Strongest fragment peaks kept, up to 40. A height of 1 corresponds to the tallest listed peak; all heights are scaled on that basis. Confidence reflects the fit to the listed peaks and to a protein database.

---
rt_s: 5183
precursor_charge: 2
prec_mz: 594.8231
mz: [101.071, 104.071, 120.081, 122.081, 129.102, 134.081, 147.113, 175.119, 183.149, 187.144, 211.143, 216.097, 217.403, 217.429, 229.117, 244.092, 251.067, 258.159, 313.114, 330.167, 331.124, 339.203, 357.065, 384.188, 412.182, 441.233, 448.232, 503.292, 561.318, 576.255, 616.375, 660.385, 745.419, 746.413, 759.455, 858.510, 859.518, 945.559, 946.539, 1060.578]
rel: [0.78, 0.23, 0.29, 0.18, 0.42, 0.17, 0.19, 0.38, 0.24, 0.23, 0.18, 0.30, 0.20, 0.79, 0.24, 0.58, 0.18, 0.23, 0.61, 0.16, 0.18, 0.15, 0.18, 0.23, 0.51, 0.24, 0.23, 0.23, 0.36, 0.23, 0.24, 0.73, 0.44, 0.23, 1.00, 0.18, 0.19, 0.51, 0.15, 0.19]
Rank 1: (+57.02)-ADSVVVLLC(+57.02)R (80%); alternatively AD(+57.02)SVVVLLC(+57.02)R (5%)
From protein: Regulator of nonsense transcripts 1 (UPF1, Q92900); Species: Homo sapiens
Assignments (top candidate):
- a_1, 101.071
- y_1, 175.119
- a_2, 216.097
- b_2, 244.092
- b_3-H2O, 313.114
- b_3, 331.124
- b_4-H2O, 412.182
- y_3, 448.232
- y_4, 561.318
- y_5, 660.385
- y_6, 759.455
- y_7, 858.510
- y_7+i, 859.518
- y_8, 945.559
- y_9, 1060.578

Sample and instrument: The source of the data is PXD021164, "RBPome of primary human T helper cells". In terms of species, the sample is from Homo sapiens. Experimental condition: material: CD4+ T helper cells (TH0 culture); treatment: UV crosslinking; extract: oligo-dT RNA interactome capture eluate, RNase treated. Proteolysis was carried out with trypsin. Mass spectrometer Q Exactive HF, fragmentation HCD.